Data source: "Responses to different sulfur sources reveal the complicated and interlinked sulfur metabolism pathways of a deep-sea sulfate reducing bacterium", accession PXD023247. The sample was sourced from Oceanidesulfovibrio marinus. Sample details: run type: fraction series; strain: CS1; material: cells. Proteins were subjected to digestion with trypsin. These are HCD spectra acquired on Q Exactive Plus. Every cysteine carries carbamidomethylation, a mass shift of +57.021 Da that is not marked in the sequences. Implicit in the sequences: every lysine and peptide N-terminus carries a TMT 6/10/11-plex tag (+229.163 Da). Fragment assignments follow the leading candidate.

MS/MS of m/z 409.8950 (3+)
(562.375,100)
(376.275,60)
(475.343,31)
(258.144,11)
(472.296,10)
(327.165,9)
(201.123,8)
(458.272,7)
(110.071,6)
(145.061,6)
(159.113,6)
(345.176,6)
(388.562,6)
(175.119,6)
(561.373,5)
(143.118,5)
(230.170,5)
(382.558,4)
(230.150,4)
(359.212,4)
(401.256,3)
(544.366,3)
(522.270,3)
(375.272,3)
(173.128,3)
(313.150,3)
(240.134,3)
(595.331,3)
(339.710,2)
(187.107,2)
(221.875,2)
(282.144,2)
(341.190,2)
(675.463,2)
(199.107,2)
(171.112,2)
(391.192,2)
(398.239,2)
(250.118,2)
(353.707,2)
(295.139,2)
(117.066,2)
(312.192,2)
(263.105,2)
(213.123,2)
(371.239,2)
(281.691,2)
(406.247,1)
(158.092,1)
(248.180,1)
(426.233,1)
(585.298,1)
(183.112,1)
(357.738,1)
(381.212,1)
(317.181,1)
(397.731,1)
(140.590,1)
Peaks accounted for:
  110.071 H immonium
  158.092 y1-NH3
  175.119 y1
  230.170 intact tag
  353.707 b4(2+)
  359.212 b1
  371.239 y3-CH4SO
  388.562 parent-CH4SO(3+)
  426.233 y7-H2O(2+)
  458.272 y4-CH4SO
  472.296 b2
  522.270 y4
  595.331 y5-CH4SO
Top candidate: EIPHSM[+15.9949]LR
Match confidence: 0.90
Not ruled out: none found
PTMs: oxidation on M6 | Theoretical neutral mass: 1226.6644 Da | Share of listed intensity explained: 15% | Backbone bonds with an ion: 4 of 7 | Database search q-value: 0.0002 | Protein's organism: Oceanidesulfovibrio marinus | Measured neutral mass: 1226.663 Da | Stretches of unproven order: P3-H4, S5-L7